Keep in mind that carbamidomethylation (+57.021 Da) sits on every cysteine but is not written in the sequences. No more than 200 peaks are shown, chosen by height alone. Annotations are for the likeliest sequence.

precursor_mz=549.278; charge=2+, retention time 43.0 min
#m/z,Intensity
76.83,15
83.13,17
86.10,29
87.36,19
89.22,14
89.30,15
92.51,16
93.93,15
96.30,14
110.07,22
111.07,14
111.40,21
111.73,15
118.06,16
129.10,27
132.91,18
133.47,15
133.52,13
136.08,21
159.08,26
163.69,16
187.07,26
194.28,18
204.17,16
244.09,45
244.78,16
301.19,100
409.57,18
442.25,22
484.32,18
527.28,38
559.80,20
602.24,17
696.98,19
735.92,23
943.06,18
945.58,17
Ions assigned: y3 (301.19), y5 (527.28), b2 (187.07), b3 (244.09), y1-H2O (129.10), a2 (159.08)
Proposed sequence: DAGVEVPEPGK [90%]
Formula: C47H76N12O18 | Monoisotopic mass: 1096.5401 Da | Bonds covered: 4 of 10 | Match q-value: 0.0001 | From protein: Endoplasmic reticulum transmembrane protein (BCAP31, A0A671THR7) | Precursor neutral mass: 1096.541 Da | Order not shown by the fragments: D1-A2, V4-V6, P7-E8, P9-K11

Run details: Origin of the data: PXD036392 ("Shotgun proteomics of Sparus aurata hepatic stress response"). This sample is of Sparus aurata origin. Sample conditions: material: liver; trial: net handling; time: 45 days. Digestion enzyme: trypsin. Spectrometer: Q Exactive.